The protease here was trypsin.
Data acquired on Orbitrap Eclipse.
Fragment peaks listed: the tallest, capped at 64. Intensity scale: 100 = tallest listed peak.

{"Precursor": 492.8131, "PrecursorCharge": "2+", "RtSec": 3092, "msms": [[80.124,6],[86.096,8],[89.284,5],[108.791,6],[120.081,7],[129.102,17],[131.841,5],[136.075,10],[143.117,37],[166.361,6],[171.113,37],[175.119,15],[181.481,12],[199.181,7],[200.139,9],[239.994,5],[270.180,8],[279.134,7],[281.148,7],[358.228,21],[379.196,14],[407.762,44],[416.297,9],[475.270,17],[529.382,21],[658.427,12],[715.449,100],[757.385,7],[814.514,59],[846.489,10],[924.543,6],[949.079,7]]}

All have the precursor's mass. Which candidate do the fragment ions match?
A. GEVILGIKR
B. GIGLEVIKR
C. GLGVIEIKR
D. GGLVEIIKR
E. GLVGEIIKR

Candidate E. In terms of matched b and y ions, the counts are 2 for A, 5 for B, 6 for C, 4 for D and 10 for E.

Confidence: 0.99
Fragment matches:
* 86.096 = imm. L/I
* 143.117 = a2+
* 171.113 = b2+
* 175.119 = y1+
* 270.180 = b3+
* 358.228 = y6++
* 407.762 = y7++
* 416.297 = y3+
* 529.382 = y4+
* 658.427 = y5+
* 715.449 = y6+
* 814.514 = y7+